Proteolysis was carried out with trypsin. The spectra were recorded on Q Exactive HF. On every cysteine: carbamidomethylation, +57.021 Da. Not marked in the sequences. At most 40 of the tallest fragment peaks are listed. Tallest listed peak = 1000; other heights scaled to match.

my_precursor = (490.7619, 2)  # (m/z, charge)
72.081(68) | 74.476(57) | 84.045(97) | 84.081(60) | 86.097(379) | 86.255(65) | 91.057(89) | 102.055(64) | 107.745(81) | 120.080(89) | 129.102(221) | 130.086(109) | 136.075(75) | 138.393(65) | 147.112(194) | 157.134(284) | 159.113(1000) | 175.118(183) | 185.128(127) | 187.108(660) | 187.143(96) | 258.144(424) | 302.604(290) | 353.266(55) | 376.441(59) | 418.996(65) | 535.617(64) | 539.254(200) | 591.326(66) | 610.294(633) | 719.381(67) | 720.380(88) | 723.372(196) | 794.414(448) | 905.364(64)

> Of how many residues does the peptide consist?
The peptide has 9 residues.

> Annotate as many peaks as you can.
175.12  y1 +R
539.25  y4 +SYN
610.29  y5 +A
723.37  y6 +I
794.41  y7 +A
187.11  b2 +SV
258.14  b3 +A
159.11  a2
157.13  int(AI-28)
185.13  int(AI)
72.08  immonium V
86.10  immonium L/I
136.08  immonium Y

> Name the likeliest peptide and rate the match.
SVAIASYNR
Confidence: very strong, 99%

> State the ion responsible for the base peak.
The annotation at m/z 159.113 is a2, which stands for the first 2 residues (SV), charge 1+, minus CO.

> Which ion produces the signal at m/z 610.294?
The ion y5 accounts for m/z 610.294: the last 5 residues (ASYNR), charge 1+.

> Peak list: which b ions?
b2 and b3.

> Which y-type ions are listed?
y1, y4, y5, y6 and y7.